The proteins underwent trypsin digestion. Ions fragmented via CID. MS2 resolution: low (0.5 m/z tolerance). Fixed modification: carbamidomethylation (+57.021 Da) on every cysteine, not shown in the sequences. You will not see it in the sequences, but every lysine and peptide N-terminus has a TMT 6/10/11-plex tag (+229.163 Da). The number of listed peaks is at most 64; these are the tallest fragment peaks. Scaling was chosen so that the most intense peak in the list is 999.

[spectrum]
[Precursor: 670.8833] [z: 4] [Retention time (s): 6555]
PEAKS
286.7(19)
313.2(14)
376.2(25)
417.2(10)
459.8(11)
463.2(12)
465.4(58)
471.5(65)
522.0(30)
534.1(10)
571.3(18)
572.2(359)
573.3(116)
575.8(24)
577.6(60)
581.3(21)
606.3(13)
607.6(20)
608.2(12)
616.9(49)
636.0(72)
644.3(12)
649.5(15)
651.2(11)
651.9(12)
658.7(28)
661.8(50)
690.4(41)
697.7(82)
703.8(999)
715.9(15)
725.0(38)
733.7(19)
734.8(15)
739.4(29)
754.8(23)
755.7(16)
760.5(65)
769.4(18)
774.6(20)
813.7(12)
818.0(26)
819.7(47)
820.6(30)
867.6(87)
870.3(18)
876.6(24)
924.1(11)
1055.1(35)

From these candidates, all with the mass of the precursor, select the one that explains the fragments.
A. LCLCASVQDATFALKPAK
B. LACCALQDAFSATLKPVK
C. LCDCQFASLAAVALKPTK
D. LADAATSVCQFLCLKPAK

B (LACCALQDAFSATLKPVK). Matched b and y ions by option: 4 for A, 13 for B, 2 for C and 4 for D.

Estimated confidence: 99%
Explained peaks:
| m/z | ion |
|---|---|
| 376.2 | y1 |
| 572.2 | y3 |
| 465.4 | y4++ |
| 522.0 | y5++ |
| 818.0 | y11++ |
| 616.9 | b9++ |
| 690.4 | b10++ |
| 876.6 | b14++ |
| 1055.1 | b15++ |
| 867.6 | b14-H2O++ |
| 573.3 | y3 isotope |